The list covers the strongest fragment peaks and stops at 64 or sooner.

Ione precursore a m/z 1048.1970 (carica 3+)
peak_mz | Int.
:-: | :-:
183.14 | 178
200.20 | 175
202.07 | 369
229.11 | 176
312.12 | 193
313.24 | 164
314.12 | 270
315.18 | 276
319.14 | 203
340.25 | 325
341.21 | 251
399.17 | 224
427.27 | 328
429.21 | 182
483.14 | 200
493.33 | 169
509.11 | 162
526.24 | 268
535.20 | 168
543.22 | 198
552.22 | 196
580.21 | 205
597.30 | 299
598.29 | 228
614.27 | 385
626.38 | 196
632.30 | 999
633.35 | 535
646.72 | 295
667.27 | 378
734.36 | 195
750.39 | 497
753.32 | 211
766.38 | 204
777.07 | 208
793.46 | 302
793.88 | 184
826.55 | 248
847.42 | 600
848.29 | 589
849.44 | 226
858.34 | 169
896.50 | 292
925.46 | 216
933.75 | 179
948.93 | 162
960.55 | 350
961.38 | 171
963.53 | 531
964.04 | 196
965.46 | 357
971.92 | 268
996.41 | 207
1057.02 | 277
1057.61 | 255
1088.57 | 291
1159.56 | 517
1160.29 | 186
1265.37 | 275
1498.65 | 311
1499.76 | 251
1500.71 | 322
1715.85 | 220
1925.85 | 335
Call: NSLNNASSEISTPIESPEIAQISKPESTAK (0.99)
Monoisotopic mass: 3141.5677 Da
Intensity explained: 45%
Bond coverage: 16 of 29
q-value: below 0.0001
Protein: EamA domain-containing protein (Tery_0269, Q119S2)
Position in protein: 221-250
Protein's organism: Trichodesmium erythraeum
Neutral mass: 3141.569 Da
Fragment assignments:
mz,ion
319.14,y3 +TAK
535.20,y5 +ES
632.30,y6 +P
847.42,y8 +SK
960.55,y9 +I
1088.57,y10 +Q
1159.56,y11 +A
580.21,y11^2
750.39,y14^2 +PEI
793.46,y15^2 +S
858.34,y16^2 +E
1057.02,y20^2
1265.37,y24^2
202.07,b2 +NS
315.18,b3 +L
429.21,b4 +N
543.22,b5 +N
614.27,b6 +A
200.20,y2-H2O
526.24,b5-NH3
597.30,b6-NH3
1498.65,y14 or b29^2
633.35,y6 13C
961.38,y9 13C

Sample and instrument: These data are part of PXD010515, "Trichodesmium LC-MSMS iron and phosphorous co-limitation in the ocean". The sample material stems from Trichodesmium erythraeum IMS101. Recorded for this sample: strain: IMS101. Proteins were subjected to digestion with trypsin. Measurements were performed with Orbitrap Fusion as the instrument. Fragment masses are of low resolution, good to about 0.5 m/z.